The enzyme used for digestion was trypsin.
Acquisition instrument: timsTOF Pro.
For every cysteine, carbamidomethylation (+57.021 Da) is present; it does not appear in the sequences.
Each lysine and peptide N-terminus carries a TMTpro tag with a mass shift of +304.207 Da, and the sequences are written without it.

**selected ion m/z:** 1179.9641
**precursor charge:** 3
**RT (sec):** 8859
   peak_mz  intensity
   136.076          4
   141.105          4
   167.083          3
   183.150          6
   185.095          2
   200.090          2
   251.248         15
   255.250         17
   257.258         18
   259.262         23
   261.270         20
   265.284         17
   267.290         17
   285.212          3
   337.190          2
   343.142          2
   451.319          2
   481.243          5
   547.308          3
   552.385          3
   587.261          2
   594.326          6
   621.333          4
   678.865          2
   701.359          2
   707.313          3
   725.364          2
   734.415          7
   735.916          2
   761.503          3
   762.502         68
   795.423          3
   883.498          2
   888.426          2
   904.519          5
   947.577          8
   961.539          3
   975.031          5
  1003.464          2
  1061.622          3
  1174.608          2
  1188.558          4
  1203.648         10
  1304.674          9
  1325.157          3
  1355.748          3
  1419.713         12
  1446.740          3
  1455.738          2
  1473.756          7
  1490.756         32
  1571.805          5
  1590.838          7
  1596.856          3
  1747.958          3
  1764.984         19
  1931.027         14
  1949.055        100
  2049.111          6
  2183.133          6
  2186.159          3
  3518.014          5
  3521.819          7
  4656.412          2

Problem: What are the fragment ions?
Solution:
- y1 +K, 451.319
- y4 +PIT, 762.502
- y6 +GQ, 947.577
- y7 +N, 1061.622
- y9 +MY, 1355.748
- y11 +QI, 1596.856
- y13 +PA, 1764.984
- y15 +PS, 1949.055
- y15^2, 975.031
- b3 +MGQ, 621.333
- b4 +L, 734.415
- b6 +GL, 904.519
- b7 +G, 961.539
- b9 +NQ, 1203.648
- b10 +T, 1304.674
- b11 +D, 1419.713
- b12 +A, 1490.756
- b19, 2183.133
- y13-NH3, 1747.958
- y15-H2O, 1931.027
- b13-H2O, 1571.805
- internal-PSPAQI, 594.326
- immonium Y, 136.076

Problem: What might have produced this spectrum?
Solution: {"MGQLGLGNQTDAVPSPAQIMYNGQPITK": "99%"}

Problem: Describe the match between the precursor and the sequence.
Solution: The deviation from the calculated m/z of 1179.9612 is +2.5 ppm.